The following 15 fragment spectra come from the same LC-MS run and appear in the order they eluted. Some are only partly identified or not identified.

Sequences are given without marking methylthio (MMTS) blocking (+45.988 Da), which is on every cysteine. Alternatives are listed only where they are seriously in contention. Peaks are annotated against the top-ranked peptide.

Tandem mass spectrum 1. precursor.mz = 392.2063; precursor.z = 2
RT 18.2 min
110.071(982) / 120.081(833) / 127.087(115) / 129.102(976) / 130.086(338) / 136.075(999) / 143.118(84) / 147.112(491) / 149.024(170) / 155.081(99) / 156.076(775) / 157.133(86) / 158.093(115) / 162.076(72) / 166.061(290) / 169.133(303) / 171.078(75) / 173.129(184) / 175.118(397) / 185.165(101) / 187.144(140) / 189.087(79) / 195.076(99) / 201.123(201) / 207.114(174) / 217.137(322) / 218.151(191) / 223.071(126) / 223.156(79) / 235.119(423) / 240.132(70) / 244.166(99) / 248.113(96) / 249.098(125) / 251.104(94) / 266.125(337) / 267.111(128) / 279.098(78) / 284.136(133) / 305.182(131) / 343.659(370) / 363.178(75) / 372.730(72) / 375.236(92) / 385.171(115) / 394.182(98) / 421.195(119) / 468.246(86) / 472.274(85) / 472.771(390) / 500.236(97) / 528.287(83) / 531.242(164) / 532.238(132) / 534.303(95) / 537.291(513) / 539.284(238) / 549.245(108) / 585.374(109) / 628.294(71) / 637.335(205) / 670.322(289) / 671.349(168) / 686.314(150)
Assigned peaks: [(147.11, "y1 +K"), (218.15, "y2 +A"), (305.18, "y3 +S"), (468.25, "y4 +Y"), (539.28, "y5 +A"), (670.32, "y6 +M"), (129.10, "y1-H2O"), (130.09, "y1-NH3"), (201.12, "y2-NH3"), (217.14, "a2"), (136.08, "immonium Y")]
Proposed sequence: IMAYSAK - highly likely, 95%
Cleavages seen: 6 of 6

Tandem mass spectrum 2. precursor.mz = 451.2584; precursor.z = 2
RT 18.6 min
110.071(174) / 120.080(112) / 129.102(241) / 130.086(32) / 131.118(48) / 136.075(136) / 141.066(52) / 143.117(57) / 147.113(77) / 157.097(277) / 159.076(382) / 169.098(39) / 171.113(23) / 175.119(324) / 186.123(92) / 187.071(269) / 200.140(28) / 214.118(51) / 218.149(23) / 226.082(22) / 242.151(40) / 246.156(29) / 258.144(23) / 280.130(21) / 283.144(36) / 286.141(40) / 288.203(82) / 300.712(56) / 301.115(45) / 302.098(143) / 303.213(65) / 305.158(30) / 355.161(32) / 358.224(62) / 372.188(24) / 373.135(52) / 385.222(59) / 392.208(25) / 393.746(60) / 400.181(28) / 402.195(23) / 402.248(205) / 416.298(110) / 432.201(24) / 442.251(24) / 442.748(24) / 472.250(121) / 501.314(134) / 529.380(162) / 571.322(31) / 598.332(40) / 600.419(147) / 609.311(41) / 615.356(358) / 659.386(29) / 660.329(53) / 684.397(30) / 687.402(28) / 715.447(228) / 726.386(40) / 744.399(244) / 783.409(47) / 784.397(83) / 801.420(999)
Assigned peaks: [(175.12, "y1 +R"), (303.21, "y2 +K"), (416.30, "y3 +I"), (529.38, "y4 +L"), (600.42, "y5 +A"), (300.71, "y5++"), (715.45, "y6 +D"), (358.22, "y6++"), (393.75, "y7++ +A"), (187.07, "b2 +DA"), (302.10, "b3 +D"), (373.14, "b4 +A"), (159.08, "a2"), (442.25, "precursor-H2O++"), (442.75, "precursor-NH3++")]
Proposed sequence: DADALIKR - almost certain, 99%
Cleavages seen: 7 of 7
Likely also present: VGENVNIR, 2+, precursor 450.75. Ions: b2 157.10, b3 286.14, y2 288.20, b4 400.18, y3 402.25, y4 501.31, y5 615.36, y6 744.40, y7 801.42

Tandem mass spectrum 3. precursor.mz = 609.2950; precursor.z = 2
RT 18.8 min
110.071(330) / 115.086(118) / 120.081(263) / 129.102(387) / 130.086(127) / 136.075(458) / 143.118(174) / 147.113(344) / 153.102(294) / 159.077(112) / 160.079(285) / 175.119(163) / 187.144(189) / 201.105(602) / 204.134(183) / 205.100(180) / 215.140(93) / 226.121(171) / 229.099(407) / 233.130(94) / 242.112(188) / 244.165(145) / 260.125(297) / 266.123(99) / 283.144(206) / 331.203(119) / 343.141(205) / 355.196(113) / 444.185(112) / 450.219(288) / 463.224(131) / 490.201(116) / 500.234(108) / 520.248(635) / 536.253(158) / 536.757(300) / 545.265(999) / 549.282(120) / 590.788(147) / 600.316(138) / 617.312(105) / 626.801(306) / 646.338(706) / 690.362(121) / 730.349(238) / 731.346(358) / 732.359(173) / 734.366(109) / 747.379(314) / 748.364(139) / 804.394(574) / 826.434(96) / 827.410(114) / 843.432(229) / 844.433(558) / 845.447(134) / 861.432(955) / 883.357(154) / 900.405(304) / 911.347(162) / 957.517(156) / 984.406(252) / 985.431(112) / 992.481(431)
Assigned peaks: [(147.11, "y1 +K"), (450.22, "y4 +TSD"), (549.28, "y5 +V"), (646.34, "y6 +P"), (747.38, "y7 +T"), (861.43, "y8 +N"), (992.48, "y9 +M"), (545.27, "y10++ +P"), (226.12, "b3 +GAP"), (129.10, "y1-H2O"), (130.09, "y1-NH3"), (730.35, "y7-NH3"), (843.43, "y8-H2O"), (536.25, "y10-H2O++"), (536.76, "y10-NH3++"), (343.14, "int PMN"), (500.23, "int PVTSD")]
Proposed sequence: GAPMNTPVTSDK - almost certain, 99%
Cleavages seen: 8 of 11

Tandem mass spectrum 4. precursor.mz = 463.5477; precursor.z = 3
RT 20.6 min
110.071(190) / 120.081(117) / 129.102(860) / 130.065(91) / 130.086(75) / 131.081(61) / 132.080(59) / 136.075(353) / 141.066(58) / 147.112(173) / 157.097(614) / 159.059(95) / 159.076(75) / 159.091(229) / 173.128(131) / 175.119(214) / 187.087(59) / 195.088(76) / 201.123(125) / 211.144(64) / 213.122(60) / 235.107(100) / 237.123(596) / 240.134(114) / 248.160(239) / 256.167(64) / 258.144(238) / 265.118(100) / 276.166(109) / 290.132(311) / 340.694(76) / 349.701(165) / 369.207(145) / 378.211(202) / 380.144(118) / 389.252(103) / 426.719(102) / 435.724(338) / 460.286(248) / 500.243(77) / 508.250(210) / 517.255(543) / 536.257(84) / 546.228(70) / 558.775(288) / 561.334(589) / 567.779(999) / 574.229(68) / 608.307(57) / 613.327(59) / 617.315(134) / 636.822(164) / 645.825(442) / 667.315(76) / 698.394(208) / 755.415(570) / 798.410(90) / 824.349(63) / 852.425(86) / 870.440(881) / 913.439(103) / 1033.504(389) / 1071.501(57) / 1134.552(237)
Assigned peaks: [(147.11, "y1 +K"), (248.16, "y2 +T"), (500.24, "y4 +HD"), (613.33, "y5 +L"), (798.41, "y7 +GQ"), (913.44, "y8 +D"), (1071.50, "y10 +GT"), (536.26, "y10++"), (129.10, "y1-H2O"), (130.09, "y1-NH3"), (290.13, "a2"), (110.07, "immonium H"), (159.09, "immonium W")]
Proposed sequence: MWGTDGQLHDTK - highly likely, 90%
Cleavages seen: 7 of 11

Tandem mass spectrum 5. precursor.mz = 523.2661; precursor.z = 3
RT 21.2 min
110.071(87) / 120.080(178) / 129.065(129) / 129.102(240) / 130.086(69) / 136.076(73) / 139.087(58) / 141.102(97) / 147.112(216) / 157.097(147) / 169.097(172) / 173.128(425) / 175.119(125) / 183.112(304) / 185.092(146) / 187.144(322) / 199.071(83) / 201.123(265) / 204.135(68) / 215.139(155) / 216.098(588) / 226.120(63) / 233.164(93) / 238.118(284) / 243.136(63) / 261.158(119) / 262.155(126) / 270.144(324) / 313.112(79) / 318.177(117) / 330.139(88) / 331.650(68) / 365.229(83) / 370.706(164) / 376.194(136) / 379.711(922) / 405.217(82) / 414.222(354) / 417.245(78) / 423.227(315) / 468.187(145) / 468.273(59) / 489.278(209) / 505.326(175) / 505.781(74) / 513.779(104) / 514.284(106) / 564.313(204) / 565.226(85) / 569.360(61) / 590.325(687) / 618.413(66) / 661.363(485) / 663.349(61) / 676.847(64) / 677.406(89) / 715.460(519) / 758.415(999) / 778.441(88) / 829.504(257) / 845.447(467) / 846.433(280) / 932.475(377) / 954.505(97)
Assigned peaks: [(147.11, "y1 +K"), (204.14, "y2 +G"), (318.18, "y3 +N"), (417.25, "y4 +V"), (564.31, "y5 +F"), (677.41, "y6 +L"), (778.44, "y7 +T"), (676.85, "y12++"), (216.10, "b2 +TN"), (468.19, "b4 +HD"), (565.23, "b5 +P"), (331.65, "b6++ +P"), (129.10, "y1-H2O"), (130.09, "y1-NH3"), (199.07, "b2-NH3"), (110.07, "immonium H"), (120.08, "immonium F")]
Proposed sequence: TNHDPPQTLFVNGK - almost certain, 99%
Cleavages seen: 11 of 13
Likely also present: LSSPATLNSR, 2+, precursor 523.29. Ions: y1 175.12, b2 201.12, y3 376.19, y4 489.28, y5 590.33, y6 661.36, y7 758.42, y8 845.45, y9 932.48

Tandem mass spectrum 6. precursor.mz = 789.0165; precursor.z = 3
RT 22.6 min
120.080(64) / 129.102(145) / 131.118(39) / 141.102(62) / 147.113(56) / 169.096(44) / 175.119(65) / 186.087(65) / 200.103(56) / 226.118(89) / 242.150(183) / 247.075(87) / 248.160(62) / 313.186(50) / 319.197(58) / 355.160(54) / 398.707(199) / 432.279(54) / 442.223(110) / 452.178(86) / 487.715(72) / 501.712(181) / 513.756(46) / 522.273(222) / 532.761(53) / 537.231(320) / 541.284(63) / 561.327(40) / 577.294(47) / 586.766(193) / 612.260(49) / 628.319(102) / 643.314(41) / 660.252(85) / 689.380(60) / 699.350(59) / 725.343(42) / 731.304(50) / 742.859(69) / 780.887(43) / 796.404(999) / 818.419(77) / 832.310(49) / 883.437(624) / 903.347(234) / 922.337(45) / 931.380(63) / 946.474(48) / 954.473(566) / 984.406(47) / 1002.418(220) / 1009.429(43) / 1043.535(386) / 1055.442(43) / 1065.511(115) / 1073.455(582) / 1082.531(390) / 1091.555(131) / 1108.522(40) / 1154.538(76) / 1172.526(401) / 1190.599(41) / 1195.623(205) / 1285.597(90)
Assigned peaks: [(147.11, "y1 +K"), (248.16, "y2 +T"), (319.20, "y3 +A"), (432.28, "y4 +L"), (561.33, "y5 +E"), (689.38, "y6 +Q"), (818.42, "y7 +E"), (946.47, "y8 +Q"), (1043.54, "y9 +P"), (522.27, "y9++"), (247.08, "b2 +MD"), (922.34, "b9"), (129.10, "y1-H2O"), (513.76, "y9-NH3++"), (577.29, "y10-H2O++"), (120.08, "immonium F")]
Proposed sequence: MDAGGNNFDSGQQPQEQELATK - almost certain, 99%
Cleavages seen: 11 of 21

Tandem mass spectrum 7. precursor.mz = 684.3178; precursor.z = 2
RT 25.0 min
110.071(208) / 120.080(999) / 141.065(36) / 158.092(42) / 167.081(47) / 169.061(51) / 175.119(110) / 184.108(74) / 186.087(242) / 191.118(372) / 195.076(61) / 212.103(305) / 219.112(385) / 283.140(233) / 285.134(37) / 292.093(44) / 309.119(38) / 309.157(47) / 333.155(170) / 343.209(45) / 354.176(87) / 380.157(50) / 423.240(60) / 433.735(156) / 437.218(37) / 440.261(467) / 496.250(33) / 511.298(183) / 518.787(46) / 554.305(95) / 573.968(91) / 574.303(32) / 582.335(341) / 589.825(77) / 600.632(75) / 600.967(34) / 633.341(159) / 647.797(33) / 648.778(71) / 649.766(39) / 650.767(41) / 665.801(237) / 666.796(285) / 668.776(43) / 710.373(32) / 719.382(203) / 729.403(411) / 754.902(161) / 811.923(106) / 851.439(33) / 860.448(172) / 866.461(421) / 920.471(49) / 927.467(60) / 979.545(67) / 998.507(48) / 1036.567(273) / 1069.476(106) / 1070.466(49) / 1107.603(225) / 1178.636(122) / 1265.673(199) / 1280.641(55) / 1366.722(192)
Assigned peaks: [(920.47, "y9"), (1069.48, "y10 +C"), (186.09, "b2 +AN"), (169.06, "b2-NH3"), (158.09, "a2")]
Proposed sequence: ANICNDSGTSVLK - highly likely, 90%
Cleavages seen: 3 of 12

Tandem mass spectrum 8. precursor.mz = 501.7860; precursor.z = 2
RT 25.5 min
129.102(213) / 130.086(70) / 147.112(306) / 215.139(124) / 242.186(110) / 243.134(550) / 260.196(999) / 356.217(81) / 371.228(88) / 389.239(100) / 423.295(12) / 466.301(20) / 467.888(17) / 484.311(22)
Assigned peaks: [(147.11, "y1 +K"), (130.09, "y1-NH3"), (129.10, "a2")]
Proposed sequence: GVMLAVDAVK - about even, 60%

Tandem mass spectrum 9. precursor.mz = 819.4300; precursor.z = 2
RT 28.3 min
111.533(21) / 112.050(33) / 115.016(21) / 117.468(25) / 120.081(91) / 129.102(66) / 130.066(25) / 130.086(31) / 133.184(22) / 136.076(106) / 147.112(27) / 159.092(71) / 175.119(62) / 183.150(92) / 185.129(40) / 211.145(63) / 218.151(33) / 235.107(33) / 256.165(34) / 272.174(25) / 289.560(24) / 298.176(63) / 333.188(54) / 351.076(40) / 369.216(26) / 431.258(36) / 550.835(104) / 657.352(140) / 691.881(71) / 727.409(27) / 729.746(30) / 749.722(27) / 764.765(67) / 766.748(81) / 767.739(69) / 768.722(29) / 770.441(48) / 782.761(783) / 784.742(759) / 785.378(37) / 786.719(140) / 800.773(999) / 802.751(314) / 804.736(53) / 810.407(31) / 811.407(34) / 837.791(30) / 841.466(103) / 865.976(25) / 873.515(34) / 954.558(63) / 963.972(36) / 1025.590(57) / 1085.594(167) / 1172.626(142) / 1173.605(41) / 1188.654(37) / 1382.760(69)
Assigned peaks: [(147.11, "y1 +K"), (218.15, "y2 +A"), (431.26, "y4 +NV"), (657.35, "y6 +PE"), (770.44, "y7 +L"), (841.47, "y8 +A"), (954.56, "y9 +L"), (1025.59, "y10 +A"), (1188.65, "y11 +Y"), (235.11, "b2 +FS"), (129.10, "y1-H2O"), (130.09, "y1-NH3"), (810.41, "precursor-H2O++"), (120.08, "immonium F"), (136.08, "immonium Y")]
Proposed sequence: FSNTYALALPENVAK - highly likely, 90%
Cleavages seen: 10 of 14

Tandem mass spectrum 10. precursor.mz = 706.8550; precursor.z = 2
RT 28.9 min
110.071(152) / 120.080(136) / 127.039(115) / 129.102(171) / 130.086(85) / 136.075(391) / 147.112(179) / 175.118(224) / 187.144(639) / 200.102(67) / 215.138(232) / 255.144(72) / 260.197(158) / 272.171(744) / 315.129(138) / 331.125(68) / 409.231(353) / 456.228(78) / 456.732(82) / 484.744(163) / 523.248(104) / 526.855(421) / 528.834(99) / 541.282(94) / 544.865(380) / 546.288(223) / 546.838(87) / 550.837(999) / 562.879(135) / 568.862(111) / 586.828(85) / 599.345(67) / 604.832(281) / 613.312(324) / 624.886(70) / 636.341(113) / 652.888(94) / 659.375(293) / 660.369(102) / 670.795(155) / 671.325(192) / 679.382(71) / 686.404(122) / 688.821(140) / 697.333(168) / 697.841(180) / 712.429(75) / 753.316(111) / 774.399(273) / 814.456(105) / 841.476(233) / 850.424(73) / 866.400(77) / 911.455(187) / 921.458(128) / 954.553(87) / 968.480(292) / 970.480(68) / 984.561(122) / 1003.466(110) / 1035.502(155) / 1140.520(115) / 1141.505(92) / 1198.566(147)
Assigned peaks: [(147.11, "y1 +K"), (523.25, "y4 +NFD"), (850.42, "y7 +DVL"), (921.46, "y8 +A"), (1035.50, "y9 +N"), (1198.57, "y10 +Y"), (215.14, "b2 +TL"), (129.10, "y1-H2O"), (130.09, "y1-NH3"), (187.14, "a2"), (697.84, "precursor-H2O++"), (120.08, "immonium F"), (136.08, "immonium Y")]
Proposed sequence: TLYNADVLNFDK - almost certain, 99%
Cleavages seen: 6 of 11

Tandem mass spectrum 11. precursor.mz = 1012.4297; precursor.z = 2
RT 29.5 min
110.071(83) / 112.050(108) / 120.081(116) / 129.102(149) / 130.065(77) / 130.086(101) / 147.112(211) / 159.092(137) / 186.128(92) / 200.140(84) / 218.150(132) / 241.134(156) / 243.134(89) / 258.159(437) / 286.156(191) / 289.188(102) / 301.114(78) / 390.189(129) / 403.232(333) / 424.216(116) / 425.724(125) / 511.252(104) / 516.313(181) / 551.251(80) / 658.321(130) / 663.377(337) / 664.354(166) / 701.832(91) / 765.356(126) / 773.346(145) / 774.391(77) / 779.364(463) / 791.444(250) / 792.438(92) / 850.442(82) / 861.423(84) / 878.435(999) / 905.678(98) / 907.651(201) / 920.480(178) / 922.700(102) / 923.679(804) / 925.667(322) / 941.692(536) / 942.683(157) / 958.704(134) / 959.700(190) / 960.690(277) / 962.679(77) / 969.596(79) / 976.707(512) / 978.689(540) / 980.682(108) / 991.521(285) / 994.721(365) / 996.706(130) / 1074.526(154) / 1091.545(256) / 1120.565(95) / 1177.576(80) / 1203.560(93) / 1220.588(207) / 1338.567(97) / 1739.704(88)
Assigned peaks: [(147.11, "y1 +K"), (424.22, "y3 +NY"), (511.25, "y4 +S"), (658.32, "y5 +F"), (773.35, "y6 +D"), (286.16, "b2 +WV"), (129.10, "y1-H2O"), (130.09, "y1-NH3"), (258.16, "a2"), (120.08, "immonium F"), (159.09, "immonium W")]
Proposed sequence: WVANTDSSQCIDFSNYK - highly likely, 90%
Cleavages seen: 6 of 16

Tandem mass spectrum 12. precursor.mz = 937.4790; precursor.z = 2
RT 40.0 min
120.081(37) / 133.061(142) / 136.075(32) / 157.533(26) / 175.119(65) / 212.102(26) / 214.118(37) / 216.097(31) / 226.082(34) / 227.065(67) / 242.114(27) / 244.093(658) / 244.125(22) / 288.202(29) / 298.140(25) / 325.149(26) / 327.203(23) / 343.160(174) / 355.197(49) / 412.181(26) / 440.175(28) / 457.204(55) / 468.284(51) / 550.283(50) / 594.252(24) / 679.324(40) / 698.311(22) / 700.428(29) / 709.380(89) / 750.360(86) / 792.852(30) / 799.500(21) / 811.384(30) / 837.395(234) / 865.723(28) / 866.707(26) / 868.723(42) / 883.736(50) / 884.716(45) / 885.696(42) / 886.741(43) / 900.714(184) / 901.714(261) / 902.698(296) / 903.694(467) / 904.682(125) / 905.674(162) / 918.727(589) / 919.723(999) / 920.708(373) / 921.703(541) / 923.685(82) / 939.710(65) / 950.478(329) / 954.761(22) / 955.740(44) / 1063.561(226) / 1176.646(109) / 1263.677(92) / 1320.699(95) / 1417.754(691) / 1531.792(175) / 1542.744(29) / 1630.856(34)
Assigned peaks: [(175.12, "y1 +R"), (288.20, "y2 +L"), (550.28, "y4 +MM"), (679.32, "y5 +E"), (750.36, "y6 +A"), (837.40, "y7 +S"), (950.48, "y8 +L"), (1063.56, "y9 +I"), (1176.65, "y10 +L"), (1263.68, "y11 +S"), (1320.70, "y12 +G"), (1417.75, "y13 +P"), (709.38, "y13++"), (1531.79, "y14 +N"), (1630.86, "y15 +V"), (244.09, "b2 +DQ"), (343.16, "b3 +V"), (457.20, "b4 +N"), (698.31, "b7 +PGS"), (226.08, "b2-H2O"), (227.07, "b2-NH3"), (325.15, "b3-H2O"), (440.18, "b4-NH3"), (594.25, "b6-NH3"), (216.10, "a2"), (212.10, "int NP"), (214.12, "int VN"), (242.11, "int PGS"), (355.20, "int PGSL"), (468.28, "int PGSLI")]
Proposed sequence: DQVNPGSLILSAEMMLR - almost certain, 99%
Cleavages seen: 14 of 16

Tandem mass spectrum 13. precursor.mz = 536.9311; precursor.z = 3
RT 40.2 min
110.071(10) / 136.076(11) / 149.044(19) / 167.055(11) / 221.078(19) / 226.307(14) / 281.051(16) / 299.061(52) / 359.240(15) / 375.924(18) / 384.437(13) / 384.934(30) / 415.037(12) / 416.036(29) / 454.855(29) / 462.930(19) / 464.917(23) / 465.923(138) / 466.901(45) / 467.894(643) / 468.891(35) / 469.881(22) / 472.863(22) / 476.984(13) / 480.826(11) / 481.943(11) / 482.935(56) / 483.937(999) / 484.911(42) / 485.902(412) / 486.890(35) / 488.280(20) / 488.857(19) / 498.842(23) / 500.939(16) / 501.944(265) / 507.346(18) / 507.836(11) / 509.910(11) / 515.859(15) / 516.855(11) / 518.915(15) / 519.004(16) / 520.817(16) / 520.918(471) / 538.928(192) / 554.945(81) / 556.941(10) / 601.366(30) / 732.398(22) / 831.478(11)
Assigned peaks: [(359.24, "y3 +ALR"), (488.28, "y4 +E"), (601.37, "y5 +L"), (732.40, "y6 +M"), (831.48, "y7 +V"), (221.08, "a2")]
Proposed sequence: CVADTLEVMLEALR - more likely than not, 70%

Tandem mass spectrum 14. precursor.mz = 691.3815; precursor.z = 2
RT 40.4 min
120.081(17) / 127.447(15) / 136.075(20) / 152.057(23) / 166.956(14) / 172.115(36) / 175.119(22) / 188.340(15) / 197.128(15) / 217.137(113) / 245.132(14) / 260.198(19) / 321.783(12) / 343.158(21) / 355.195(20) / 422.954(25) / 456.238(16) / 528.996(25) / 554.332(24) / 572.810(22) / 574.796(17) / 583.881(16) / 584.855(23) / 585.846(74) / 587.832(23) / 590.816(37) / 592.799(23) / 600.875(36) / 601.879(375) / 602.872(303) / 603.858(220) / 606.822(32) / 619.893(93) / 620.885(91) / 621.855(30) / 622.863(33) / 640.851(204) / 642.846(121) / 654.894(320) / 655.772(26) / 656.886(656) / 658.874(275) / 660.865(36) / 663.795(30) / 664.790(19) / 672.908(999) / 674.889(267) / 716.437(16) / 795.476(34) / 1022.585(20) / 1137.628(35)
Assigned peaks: [(260.20, "y2 +LK"), (554.33, "y4 +FF"), (795.48, "y6 +LQ"), (1137.63, "y9 +DNI"), (245.13, "b2 +MI"), (217.14, "a2"), (120.08, "immonium F")]
Proposed sequence: MIDNILQFFLK - about even, 55%

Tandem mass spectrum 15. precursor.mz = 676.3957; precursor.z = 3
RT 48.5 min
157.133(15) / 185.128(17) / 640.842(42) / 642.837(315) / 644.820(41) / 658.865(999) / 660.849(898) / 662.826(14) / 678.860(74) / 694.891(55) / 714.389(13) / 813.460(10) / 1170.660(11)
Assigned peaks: [(714.39, "y6"), (813.46, "y7 +V"), (1170.66, "y10 +LML"), (185.13, "b2 +LA"), (157.13, "a2")]
Proposed sequence: LAALDFIILMLVTSITHR - about even, 60%

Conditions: Digest: trypsin. Measured on Orbitrap Exploris 480 (HCD).